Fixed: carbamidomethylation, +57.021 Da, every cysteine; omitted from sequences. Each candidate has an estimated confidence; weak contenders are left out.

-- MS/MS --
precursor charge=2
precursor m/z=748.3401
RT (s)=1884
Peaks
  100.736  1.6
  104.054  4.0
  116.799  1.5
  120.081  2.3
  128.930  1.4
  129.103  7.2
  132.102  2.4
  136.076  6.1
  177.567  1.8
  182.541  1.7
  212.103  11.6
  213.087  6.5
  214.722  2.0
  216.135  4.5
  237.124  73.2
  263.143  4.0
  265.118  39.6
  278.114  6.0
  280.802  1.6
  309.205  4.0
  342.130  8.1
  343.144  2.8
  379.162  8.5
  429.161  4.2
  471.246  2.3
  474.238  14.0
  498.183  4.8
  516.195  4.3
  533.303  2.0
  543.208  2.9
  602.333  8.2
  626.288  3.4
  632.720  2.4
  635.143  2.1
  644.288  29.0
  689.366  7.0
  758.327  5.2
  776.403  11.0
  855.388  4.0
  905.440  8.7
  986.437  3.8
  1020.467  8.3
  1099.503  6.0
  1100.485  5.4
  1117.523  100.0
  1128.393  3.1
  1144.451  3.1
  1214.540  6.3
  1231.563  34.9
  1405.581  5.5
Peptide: TYNPDESSKPNMI (99%)
Elemental formula: C63H98N16O24S
Mass error: -0.3 ppm
Share of listed intensity explained: 86%
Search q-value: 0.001
From protein: Fibrinogen gamma chain (FGG, P02679)
Organism: Homo sapiens
Order not fixed by the main ion series: T1-Y2, P10-N11
Matched peaks:
y10	1117.523
a2	237.124
b2	265.118
y11	1231.563
int(PDESSK)	644.288
y4	474.238
int(NP)	212.103
y7	776.403
y8	905.440
b3	379.162
y9	1020.467
y5	602.333
int(PDE)	342.130
y6	689.366
int(PD)	213.087
y11-NH3	1214.540
Imm-Y	136.076
y10-H2O	1099.503
int(YN)	278.114
y10-NH3	1100.485
int(SK)	216.135
int(PDESS)	516.195
int(PDES)	429.161
Imm-M	104.054
y2	263.143
int(PNM)	343.144
y1	132.102

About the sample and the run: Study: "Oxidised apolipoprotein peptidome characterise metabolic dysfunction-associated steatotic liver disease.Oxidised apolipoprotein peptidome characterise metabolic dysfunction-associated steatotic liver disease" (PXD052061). The biological material was derived from Homo sapiens. Sample conditions: material: serum. Protease treatment was omitted before the peptides were measured. Tandem mass spectra were obtained on Q Exactive.